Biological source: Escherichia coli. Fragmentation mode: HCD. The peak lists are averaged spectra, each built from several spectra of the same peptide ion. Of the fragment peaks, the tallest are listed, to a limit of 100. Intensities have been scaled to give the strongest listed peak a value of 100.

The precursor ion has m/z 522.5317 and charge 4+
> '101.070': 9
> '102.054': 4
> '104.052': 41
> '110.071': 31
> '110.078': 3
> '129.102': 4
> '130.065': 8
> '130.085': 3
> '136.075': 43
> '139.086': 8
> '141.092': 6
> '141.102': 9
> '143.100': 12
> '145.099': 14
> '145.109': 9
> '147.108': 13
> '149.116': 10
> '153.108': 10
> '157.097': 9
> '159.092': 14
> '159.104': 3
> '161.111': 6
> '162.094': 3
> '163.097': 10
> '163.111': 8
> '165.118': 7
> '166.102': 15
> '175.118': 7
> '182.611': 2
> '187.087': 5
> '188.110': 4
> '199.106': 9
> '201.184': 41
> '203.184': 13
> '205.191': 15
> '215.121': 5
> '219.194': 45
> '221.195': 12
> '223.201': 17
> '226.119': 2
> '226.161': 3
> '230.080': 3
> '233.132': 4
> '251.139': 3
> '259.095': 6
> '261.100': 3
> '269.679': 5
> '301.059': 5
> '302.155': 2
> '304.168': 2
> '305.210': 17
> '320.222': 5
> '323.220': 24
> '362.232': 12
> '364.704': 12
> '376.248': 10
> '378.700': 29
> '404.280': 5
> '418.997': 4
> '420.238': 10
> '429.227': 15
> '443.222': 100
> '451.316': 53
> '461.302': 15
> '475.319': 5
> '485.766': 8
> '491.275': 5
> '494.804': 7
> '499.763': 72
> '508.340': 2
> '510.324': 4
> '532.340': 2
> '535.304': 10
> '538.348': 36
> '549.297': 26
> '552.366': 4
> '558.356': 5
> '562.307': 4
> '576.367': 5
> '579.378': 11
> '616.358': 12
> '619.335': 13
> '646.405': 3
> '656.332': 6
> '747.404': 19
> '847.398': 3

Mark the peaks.
451.316 y1
226.161 y1^2
538.348 y2
269.679 y2^2
420.238 b1
491.275 b2
562.307 b3
619.335 b4
378.700 b5^2
443.222 b6^2
499.763 b7^2
549.297 b8^2
102.054 imm E
104.052 imm M
110.071 imm H
136.075 imm Y
305.210 intact tag

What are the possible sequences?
{"[iTRAQ8plex]-DAAGHELVYTGMSK[iTRAQ8plex]": "very high"}

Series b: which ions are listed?
b1, b2, b3, b4, b5, b6, b7 and b8.

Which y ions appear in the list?
y1 and y2.